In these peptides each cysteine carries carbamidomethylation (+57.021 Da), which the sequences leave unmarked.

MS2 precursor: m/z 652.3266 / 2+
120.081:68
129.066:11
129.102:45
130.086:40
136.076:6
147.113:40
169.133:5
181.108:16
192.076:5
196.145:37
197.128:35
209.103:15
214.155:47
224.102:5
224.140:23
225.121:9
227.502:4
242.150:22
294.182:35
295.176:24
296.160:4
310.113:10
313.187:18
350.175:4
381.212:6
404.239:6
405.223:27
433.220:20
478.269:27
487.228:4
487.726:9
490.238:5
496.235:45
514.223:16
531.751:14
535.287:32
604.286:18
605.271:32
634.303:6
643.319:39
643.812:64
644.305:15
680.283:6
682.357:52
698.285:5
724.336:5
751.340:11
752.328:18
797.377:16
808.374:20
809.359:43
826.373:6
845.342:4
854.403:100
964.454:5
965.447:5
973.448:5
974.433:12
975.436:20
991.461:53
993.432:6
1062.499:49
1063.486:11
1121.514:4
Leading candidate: QLAHGDFGPSFK (0.99)
Modified residues: none | Calculated monoisotopic mass: 1302.6357 Da | Mass error: +2.3 ppm | Share of listed intensity explained: 81% | Backbone bonds with an ion: 10 of 11 | Precursor neutral mass: 1302.639 Da | Order not shown by the fragments: Q1-L2
Assigned peaks:
120.081:68 "immonium F"
129.066:11 "?"
129.102:45 "y(1)-H2O"
130.086:40 "y(1)-NH3"
136.076:6 "?"
147.113:40 "y(1)"
169.133:5 "?"
181.108:16 "internal-AH-CO"
192.076:5 "?"
196.145:37 "?"
197.128:35 "?"
209.103:15 "internal-AH"
214.155:47 "a(2)"
224.102:5 "?"
224.140:23 "b(2)-H2O"
225.121:9 "b(2)-NH3"
227.502:4 "?"
242.150:22 "b(2)"
294.182:35 "y(2)"
295.176:24 "b(3)-H2O"
296.160:4 "b(3)-NH3"
310.113:10 "internal-HGD"
313.187:18 "b(3)"
350.175:4 "?"
381.212:6 "y(3)"
404.239:6 "?"
405.223:27 "?"
433.220:20 "b(4)-NH3"
478.269:27 "y(4)"
487.228:4 "y(9)-H2O(2+)"
487.726:9 "y(9)-NH3(2+)"
490.238:5 "b(5)-NH3"
496.235:45 "y(9)(2+)"
514.223:16 "?"
531.751:14 "y(10)(2+)"
535.287:32 "y(5)"
604.286:18 "b(6)-H2O"
605.271:32 "b(6)-NH3"
634.303:6 "?"
643.319:39 "precursor-H2O(2+)"
643.812:64 "precursor-NH3(2+)"
644.305:15 "?"
680.283:6 "?"
682.357:52 "y(6)"
698.285:5 "?"
724.336:5 "?"
751.340:11 "?"
752.328:18 "b(7)-NH3"
797.377:16 "y(7)"
808.374:20 "b(8)-H2O"
809.359:43 "b(8)-NH3"
826.373:6 "?"
845.342:4 "?"
854.403:100 "y(8)"
964.454:5 "?"
965.447:5 "?"
973.448:5 "y(9)-H2O"
974.433:12 "y(9)-NH3"
975.436:20 "?"
991.461:53 "y(9)"
993.432:6 "b(10)-NH3"
1062.499:49 "y(10)"
1063.486:11 "?"
1121.514:4 "?"

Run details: The material is from Escherichia coli. The study repurposes the Citrobacter freundii propanediol utilisation (Pdu) microcompartment, expressed in Escherichia coli, to package a specified DNA segment via an engineered LacI repressor targeted into the shell lumen. Twin-Strep-tagged microcompartments were affinity-purified, separated by SDS-PAGE, and selected gel bands were analysed by mass spectrometry to identify shell proteins and the PduD(1-18)-LacI-EGFP fusion. Conditions of this sample: strain: JW0336 (Keio collection, lacI deletion); material: affinity-purified Pdu microcompartments; treatment: L-arabinose induction; dose: 0.4% L-arabinose; time: 1 h induction; medium: M9 minimal medium with 0.2% glucose; extract: SDS-PAGE gel band tryptic digest; method: nanoLC C18, solariX XR FT-ICR, HCD MS/MS. The protease here was trypsin. Fragmentation = HCD.